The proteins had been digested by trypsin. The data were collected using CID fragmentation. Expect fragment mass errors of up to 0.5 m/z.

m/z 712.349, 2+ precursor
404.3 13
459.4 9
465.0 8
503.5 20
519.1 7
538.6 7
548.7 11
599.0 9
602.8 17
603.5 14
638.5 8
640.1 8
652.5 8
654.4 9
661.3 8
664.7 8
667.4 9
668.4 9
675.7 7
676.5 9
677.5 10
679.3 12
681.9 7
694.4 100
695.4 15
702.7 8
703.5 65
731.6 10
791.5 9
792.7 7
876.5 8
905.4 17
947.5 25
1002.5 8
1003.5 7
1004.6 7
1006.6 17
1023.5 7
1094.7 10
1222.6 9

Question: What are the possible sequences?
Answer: SNTDTSSEVVGSLK, firm, 99%

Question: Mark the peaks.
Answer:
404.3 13 y4
459.4 9 unassigned
465.0 8 unassigned
503.5 20 y5
519.1 7 b5
538.6 7 unassigned
548.7 11 unassigned
599.0 9 unassigned
602.8 17 unassigned
603.5 14 unassigned
638.5 8 unassigned
640.1 8 unassigned
652.5 8 unassigned
654.4 9 unassigned
661.3 8 unassigned
664.7 8 unassigned
667.4 9 unassigned
668.4 9 unassigned
675.7 7 unassigned
676.5 9 unassigned
677.5 10 unassigned
679.3 12 unassigned
681.9 7 unassigned
694.4 100 unassigned
695.4 15 unassigned
702.7 8 unassigned
703.5 65 parent-H2O^2+
731.6 10 y7
791.5 9 unassigned
792.7 7 unassigned
876.5 8 unassigned
905.4 17 y9
947.5 25 unassigned
1002.5 8 b10-H2O
1003.5 7 unassigned
1004.6 7 unassigned
1006.6 17 y10
1023.5 7 unassigned
1094.7 10 unassigned
1222.6 9 y12

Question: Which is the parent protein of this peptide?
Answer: Uncharacterized conserved protein YgiM, contains N-terminal SH3 domain, DUF1202 family (SAMN02745229_03133, A0A1M6BDZ8, Butyrivibrio fibrisolvens), residues 48 to 61.